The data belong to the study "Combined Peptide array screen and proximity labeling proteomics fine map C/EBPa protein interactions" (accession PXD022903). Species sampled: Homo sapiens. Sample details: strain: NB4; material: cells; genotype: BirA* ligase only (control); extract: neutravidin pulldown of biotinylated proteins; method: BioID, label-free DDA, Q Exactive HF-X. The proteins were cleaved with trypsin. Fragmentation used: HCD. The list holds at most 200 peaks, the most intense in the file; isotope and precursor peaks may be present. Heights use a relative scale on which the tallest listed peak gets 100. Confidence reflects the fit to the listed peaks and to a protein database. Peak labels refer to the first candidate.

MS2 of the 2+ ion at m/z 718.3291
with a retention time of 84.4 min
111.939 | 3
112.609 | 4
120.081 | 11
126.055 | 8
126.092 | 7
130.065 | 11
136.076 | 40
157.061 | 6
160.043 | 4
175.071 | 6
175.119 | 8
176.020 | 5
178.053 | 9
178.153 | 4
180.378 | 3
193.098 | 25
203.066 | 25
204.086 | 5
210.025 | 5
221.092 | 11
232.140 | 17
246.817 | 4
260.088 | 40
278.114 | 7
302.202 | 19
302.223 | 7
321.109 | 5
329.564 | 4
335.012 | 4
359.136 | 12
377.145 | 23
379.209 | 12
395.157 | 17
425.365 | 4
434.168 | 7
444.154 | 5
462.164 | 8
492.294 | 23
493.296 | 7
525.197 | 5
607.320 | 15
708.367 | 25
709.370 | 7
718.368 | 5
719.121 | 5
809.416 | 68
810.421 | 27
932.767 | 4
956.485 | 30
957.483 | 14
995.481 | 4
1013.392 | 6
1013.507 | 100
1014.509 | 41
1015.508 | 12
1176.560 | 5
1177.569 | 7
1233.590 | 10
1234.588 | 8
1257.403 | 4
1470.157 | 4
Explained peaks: 120.081 = imm(F), 136.076 = imm(Y), 175.071 = a2, 175.119 = y1, 193.098 = internal GY-CO, 203.066 = b2, 221.092 = internal GY, 232.140 = y2, 260.088 = b3, 278.114 = internal GYG, 379.209 = y3, 462.164 = b5-H2O, 492.294 = y4, 493.296 = y4 isotope, 607.320 = y5, 708.367 = y6, 709.370 = y6 isotope, 809.416 = y7, 810.421 = y7 isotope, 956.485 = y8, 957.483 = y8 isotope, 1013.507 = y9, 1014.509 = y9 isotope, 1015.508 = y9 2nd isotope, 1176.560 = y10, 1233.590 = y11, 1234.588 = y11 isotope
Potential peptides: {"SDGYGFTTDLFGR": "99%"}
PTMs: none
Elemental formula: C64H90N16O22
Calculated mass: 1434.6416 Da
Precursor mass error: +1.5 ppm
Bond coverage: 11 of 12
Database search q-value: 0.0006
From protein: Heterogeneous nuclear ribonucleoprotein F (HNRNPF, P52597)
Neutral mass: 1434.644 Da
Peptide ends: one end was not made by the enzyme
Order taken from the database: S1-D2